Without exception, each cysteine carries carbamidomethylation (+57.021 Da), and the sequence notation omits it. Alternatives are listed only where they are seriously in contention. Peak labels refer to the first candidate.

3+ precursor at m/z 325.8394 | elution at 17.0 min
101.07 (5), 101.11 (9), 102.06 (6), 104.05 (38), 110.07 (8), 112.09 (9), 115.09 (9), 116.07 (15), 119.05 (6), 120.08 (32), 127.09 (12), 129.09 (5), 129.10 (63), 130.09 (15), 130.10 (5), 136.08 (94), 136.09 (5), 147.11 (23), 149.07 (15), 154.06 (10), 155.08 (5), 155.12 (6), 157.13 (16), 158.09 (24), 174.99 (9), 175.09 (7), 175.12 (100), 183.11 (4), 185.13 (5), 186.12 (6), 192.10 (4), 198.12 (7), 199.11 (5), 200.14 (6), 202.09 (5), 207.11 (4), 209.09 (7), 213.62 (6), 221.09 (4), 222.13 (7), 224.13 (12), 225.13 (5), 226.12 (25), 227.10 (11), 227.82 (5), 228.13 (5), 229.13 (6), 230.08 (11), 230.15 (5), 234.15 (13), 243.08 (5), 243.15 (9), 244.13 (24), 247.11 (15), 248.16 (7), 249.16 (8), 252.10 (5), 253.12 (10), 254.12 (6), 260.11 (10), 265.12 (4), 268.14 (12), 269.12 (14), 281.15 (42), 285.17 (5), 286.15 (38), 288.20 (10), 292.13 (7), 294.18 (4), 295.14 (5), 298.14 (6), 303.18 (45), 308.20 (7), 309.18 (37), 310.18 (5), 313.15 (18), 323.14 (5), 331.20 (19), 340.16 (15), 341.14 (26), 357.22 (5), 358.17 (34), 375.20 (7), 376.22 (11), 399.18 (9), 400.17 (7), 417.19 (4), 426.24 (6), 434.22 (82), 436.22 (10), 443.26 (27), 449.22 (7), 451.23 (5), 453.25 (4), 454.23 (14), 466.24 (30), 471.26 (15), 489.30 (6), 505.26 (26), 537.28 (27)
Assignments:
175.12  y1
303.18  y2
434.22  y3
505.26  y4
244.13  b2
358.17  b3
471.26  b4
158.09  y1-NH3
285.17  y2-H2O
286.15  y2-NH3
417.19  y3-NH3
226.12  b2-H2O
227.10  b2-NH3
340.16  b3-H2O
341.14  b3-NH3
453.25  b4-H2O
454.23  b4-NH3
101.11  a1
443.26  a4
101.07  imm Q
104.05  imm M
112.09  imm R-NH3
Likeliest peptide: KDNIAMQR, almost certain, 99%
Calculated mass: 974.4967 Da | Mass error: -0.4 ppm | Cleavages seen: 6 of 7 | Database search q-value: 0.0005 | Protein: Heat shock 70 kDa protein cognate 5 (Hsc70-5, P29845) | Position in protein: 300-307 | Precursor neutral mass: 974.496 Da

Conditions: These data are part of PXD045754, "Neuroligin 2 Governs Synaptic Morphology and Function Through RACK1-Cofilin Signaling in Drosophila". Sample from Drosophila melanogaster. Enzyme used for proteolysis: trypsin. Peptides were fragmented with HCD and the spectra were recorded on Q Exactive.